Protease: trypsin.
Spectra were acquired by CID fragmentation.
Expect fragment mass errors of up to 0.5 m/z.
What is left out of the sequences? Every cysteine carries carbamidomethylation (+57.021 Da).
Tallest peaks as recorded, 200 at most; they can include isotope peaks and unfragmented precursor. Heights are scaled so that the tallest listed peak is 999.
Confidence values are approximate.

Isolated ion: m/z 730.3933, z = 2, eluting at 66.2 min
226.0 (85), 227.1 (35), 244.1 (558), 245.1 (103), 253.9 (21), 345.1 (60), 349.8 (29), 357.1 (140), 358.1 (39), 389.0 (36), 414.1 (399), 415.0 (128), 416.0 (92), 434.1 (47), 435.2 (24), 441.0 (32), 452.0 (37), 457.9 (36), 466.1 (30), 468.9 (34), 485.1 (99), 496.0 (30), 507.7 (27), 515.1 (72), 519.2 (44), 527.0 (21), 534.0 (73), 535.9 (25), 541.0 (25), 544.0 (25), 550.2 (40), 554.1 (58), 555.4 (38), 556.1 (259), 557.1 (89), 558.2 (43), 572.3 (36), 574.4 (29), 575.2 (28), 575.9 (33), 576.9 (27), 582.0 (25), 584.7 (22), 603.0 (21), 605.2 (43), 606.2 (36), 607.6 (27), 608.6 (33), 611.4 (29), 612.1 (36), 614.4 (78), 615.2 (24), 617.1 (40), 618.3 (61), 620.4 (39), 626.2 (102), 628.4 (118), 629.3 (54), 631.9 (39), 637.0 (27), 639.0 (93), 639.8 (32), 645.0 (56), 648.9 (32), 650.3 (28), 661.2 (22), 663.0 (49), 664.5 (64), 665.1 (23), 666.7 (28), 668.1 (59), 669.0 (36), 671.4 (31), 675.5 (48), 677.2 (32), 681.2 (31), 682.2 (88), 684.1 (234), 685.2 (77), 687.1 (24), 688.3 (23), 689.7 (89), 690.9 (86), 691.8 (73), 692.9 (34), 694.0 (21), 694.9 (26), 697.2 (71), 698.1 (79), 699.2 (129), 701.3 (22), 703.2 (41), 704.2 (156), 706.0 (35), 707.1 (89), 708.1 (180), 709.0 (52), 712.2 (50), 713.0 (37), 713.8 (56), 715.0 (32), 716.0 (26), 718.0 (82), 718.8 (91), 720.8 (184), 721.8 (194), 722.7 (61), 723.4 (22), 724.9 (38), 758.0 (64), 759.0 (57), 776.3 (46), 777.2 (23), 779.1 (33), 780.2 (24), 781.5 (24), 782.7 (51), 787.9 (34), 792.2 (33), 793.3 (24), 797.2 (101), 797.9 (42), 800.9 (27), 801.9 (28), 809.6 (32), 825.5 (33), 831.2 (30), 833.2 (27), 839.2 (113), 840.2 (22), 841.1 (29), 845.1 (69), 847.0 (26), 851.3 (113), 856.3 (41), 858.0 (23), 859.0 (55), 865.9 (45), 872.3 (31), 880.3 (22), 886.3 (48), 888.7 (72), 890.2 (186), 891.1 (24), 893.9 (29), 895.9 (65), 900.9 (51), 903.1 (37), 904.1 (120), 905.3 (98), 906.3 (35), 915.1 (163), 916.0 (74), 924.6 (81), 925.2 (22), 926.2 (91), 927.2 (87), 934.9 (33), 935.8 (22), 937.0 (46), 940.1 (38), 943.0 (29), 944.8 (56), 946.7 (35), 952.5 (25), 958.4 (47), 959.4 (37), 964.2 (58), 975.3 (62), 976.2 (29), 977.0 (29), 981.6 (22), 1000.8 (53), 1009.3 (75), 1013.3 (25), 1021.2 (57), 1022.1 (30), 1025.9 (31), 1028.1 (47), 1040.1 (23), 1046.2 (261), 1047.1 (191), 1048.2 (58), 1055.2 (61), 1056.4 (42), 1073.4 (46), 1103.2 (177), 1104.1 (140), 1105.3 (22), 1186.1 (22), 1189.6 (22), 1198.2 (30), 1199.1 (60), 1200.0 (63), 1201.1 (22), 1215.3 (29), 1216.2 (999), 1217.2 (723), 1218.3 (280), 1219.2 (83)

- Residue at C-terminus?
  K, lysine.

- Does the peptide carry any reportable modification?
  No, there is none to report.

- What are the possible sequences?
  - GFSLEELQAAGIPK 99%

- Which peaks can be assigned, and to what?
  226.0  y(2)-H2O
244.1  y(2)
357.1  y(3)
358.1  y(3) isotope
414.1  y(4)
415.0  y(4) isotope
485.1  y(5)
534.0  b(5)
556.1  y(6)
557.1  y(6) isotope
628.4  y(12)^2+
663.0  b(6)
684.1  y(7)
685.2  y(7) isotope
797.2  y(8)
904.1  b(8)
926.2  y(9)
975.3  b(9)
976.2  b(9) isotope
1046.2  b(10)
1047.1  b(10) isotope
1103.2  b(11)
1104.1  b(11) isotope
1216.2  b(12)
1217.2  b(12) isotope